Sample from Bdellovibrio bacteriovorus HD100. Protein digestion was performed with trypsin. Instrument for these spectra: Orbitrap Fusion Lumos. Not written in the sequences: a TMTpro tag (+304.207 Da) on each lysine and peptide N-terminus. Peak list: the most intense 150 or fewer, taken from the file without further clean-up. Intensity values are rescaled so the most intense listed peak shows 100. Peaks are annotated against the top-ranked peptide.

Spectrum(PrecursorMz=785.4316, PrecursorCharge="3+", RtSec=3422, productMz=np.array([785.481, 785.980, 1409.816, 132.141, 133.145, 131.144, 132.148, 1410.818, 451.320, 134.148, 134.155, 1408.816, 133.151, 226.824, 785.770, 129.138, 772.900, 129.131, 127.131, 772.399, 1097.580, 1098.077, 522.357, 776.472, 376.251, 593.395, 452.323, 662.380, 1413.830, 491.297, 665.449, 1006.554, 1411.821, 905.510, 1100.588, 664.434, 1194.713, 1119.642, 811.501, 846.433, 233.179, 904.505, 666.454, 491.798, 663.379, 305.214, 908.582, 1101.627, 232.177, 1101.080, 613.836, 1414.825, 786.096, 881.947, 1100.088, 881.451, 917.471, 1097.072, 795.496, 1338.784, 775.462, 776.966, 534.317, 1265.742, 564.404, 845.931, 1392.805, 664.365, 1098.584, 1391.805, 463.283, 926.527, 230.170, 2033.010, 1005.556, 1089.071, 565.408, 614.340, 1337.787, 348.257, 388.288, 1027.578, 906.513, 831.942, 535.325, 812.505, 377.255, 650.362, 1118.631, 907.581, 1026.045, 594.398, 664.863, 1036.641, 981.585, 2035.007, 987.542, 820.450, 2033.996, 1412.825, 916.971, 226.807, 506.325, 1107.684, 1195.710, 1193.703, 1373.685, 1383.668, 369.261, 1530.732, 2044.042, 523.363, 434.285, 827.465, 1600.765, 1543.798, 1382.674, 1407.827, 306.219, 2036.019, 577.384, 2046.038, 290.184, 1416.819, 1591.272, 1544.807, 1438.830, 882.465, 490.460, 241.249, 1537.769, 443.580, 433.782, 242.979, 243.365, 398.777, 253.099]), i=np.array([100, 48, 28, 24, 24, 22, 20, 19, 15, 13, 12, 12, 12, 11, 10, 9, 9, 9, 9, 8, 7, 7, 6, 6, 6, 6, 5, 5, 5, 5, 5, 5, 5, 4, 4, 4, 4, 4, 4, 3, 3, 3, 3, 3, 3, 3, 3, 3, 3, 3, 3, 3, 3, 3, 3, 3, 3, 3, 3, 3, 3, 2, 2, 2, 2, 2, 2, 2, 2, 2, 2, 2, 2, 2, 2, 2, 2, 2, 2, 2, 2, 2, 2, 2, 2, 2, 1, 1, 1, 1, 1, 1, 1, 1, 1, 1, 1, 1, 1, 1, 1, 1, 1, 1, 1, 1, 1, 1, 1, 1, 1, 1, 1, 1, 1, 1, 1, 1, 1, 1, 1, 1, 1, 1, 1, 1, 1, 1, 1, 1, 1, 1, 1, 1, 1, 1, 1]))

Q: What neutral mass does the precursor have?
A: 2353.273 Da [(m/z − 1.00728) × 3].

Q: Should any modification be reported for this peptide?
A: None to report.

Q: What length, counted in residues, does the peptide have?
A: The peptide is 13 residues long.

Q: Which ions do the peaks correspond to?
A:
y1	451.320
y2	522.357
y3	593.395
y4	664.434
y5	811.501
y6	926.527
y7	1027.578
b1^2	369.261
b2^2	433.782
b3	981.585
b3^2	491.297
b5^2	613.836
b6^2	664.365
b8	1543.798
b8^2	772.399
b9^2	845.931
b10^2	881.451
b11^2	916.971
whole tag	305.214
reporter ion	127.131
reporter ion	129.131
reporter ion	129.138
reporter ion	131.144
reporter ion	132.141
reporter ion	132.148
reporter ion	133.145
reporter ion	133.151
reporter ion	134.148
reporter ion	134.155
whole tag M+1	306.219
y1 M+1	452.323
b3^2 M+1	491.798
y2 M+1	523.363
y3 M+1	594.398
b5^2 M+1	614.340
b6^2 M+1	664.863
b8^2 M+1	772.900
y5 M+1	812.505
b9^2 M+1	846.433
b10^2 M+1	881.947
b8 M+1	1544.807

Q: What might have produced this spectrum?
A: KEDMNTTDFAAAK - secure
Probably co-isolated: ASAQLETIK, 2+, precursor 784.98. Ions: b2 463.283, b3 534.317, y2 564.404, b4 662.380, y3 665.449, b5 775.462, b6 904.505, y5 907.581, b7 1005.556, b8 1118.631, y8 1193.703